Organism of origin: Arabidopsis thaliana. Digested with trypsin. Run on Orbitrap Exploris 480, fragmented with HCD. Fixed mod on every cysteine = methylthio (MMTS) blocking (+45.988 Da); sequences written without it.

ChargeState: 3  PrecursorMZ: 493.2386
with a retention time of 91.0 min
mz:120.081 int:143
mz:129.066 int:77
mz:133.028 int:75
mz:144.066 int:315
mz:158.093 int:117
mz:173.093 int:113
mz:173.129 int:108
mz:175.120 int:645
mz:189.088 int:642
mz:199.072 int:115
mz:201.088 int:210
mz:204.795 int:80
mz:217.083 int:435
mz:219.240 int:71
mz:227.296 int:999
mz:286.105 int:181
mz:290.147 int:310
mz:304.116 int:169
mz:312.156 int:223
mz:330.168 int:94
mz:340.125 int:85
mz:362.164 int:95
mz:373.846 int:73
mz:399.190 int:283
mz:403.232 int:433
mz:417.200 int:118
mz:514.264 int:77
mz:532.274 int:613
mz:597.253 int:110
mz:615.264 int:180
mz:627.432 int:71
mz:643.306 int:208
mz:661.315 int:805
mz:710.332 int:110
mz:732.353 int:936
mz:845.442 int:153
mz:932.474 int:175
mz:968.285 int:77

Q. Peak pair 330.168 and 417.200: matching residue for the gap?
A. gap=87.032; residue=serine (S); residue mass=87.032

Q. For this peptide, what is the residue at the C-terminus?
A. Residue: arginine (R).

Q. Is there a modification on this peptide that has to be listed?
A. Negative.

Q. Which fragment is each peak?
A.
y1: 175.120
y2: 290.147
y3: 403.232
y4: 532.274
y5: 661.315
y6: 732.353
y7: 845.442
y8: 932.474
b2: 217.083
b3: 330.168
b4: 417.200
y1-NH3: 158.093
y4-H2O: 514.264
y5-H2O: 643.306
b2-H2O: 199.072
b3-H2O: 312.156
b4-H2O: 399.190
b6-H2O: 615.264
a2: 189.088
internal-AE-CO: 173.093
internal-AE: 201.088
internal-SES-H2O: 286.105
internal-SES: 304.116

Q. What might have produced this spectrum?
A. DTLSESLAEEIDR
Assignment confidence: confident, 99%
Could also be: none

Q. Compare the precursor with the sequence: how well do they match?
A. Calculated m/z 493.2387 implies an error of -0.3 ppm.

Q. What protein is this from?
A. Cytosolic sulfotransferase 12 (SOT12, P52839), residues 299 to 311; number of other genes with the same peptide: 2.